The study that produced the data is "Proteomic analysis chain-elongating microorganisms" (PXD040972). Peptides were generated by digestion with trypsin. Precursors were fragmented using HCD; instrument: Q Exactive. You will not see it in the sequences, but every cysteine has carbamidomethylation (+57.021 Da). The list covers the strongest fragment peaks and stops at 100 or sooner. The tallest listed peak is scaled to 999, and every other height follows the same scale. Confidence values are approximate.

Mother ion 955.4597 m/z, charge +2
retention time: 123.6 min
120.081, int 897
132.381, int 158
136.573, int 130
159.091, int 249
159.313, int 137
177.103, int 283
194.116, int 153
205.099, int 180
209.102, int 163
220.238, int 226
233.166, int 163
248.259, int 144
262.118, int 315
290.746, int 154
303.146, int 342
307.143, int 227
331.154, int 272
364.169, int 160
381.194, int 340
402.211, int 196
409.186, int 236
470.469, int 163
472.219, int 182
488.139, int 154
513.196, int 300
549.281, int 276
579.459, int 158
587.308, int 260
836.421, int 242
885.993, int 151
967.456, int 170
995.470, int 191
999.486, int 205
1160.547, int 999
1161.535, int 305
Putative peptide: GFGFIEVPGENDVFVHF (good)
Modified residues: none
Molecular formula: C92H124N20O25
Matched intensity: 49%
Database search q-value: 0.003
Cleavage: one end was not made by the enzyme
Peak annotations: 303.15 y2; 402.21 y3; 549.28 y4; 1160.55 y10; 205.10 b2; 262.12 b3; 409.19 b4; 177.10 a2; 381.19 a4; 513.20 PGEND internal; 120.08 F immonium